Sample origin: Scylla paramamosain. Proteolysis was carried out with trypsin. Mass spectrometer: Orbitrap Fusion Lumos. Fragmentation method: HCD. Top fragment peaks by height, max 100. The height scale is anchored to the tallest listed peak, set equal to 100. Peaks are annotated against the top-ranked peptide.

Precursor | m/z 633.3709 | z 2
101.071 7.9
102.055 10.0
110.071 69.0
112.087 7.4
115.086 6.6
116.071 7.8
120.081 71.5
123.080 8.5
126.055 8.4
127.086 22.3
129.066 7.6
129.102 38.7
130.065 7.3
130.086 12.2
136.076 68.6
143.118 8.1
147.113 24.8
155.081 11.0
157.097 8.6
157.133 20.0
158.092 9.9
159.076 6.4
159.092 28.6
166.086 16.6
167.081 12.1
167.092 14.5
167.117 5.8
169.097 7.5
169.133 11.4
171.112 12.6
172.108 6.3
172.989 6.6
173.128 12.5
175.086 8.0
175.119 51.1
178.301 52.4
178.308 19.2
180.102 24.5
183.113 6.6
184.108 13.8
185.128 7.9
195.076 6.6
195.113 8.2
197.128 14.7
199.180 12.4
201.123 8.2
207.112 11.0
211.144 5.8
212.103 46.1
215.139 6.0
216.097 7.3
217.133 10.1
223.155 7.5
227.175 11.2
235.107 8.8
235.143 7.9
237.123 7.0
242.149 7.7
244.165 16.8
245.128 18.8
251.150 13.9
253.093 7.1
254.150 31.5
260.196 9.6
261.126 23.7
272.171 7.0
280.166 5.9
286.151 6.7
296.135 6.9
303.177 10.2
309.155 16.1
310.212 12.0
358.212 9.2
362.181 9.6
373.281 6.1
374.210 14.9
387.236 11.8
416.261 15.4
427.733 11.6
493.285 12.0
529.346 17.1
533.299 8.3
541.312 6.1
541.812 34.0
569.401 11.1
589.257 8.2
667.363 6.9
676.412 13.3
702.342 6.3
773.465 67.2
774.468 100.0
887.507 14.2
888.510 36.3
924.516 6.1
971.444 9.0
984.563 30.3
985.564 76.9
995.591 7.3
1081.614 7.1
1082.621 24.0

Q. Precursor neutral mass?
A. By the relation M = (m/z − 1.00728) × 2, M is 1264.727 Da.

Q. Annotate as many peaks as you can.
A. 175.12: y1; 303.18: y2; 416.26: y3; 529.35: y4; 676.41: y5; 773.47: y6; 387.24: y6²⁺; 887.51: y7; 984.56: y8; 1081.61: y9; 541.31: y9²⁺; 185.13: b2; 158.09: y1-NH3; 286.15: y2-NH3; 167.12: b2-H2O; 157.13: a2; 309.16: int. PPN; 358.21: int. PFI; 101.07: imm. Q; 112.09: imm. R-NH3; 120.08: imm. F

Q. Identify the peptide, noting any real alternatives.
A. ALPPNPFIIQR - confident, 99%

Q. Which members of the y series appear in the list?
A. y1, y2, y3, y4, y5, y6, y7, y8 and y9.

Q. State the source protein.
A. Uncharacterized protein (O3P69_011227, A0AAW0SUM8), residues 75 to 85.

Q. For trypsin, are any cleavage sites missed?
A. There are none.

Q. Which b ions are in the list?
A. b2.